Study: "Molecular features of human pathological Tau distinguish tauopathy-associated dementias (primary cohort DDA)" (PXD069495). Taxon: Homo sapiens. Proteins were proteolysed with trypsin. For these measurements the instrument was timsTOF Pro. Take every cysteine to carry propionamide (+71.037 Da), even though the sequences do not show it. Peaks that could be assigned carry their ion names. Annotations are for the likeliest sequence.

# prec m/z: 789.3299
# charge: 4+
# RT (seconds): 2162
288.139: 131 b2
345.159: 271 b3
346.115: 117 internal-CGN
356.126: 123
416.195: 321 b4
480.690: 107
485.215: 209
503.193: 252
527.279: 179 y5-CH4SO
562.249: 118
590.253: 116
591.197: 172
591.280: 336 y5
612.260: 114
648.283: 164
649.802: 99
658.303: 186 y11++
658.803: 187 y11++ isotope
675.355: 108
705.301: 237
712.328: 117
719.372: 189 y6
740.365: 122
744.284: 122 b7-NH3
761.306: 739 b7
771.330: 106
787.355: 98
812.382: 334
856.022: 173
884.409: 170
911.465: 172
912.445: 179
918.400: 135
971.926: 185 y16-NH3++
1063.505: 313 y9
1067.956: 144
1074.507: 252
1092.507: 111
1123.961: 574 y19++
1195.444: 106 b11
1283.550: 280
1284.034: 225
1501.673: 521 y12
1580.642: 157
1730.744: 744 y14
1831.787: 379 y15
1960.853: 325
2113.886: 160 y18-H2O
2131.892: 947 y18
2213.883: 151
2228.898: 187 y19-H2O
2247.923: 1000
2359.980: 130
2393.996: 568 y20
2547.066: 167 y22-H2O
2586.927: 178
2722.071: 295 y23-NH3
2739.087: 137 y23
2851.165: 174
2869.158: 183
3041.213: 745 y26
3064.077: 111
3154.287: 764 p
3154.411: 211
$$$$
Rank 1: LCGACGNFDGDQTNDWHDSQEKPAM(ox)EK
Reliability: firm, 99%
Modifications: oxidation on M25; Formula: C129H192N38O49S3; Theoretical neutral mass: 3153.2862 Da; Intensity explained: 58%; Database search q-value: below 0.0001; Protein match: IgGFc-binding protein (FCGBP, Q9Y6R7); Location: 5368-5394; Species: Homo sapiens; Neutral mass: 3153.290 Da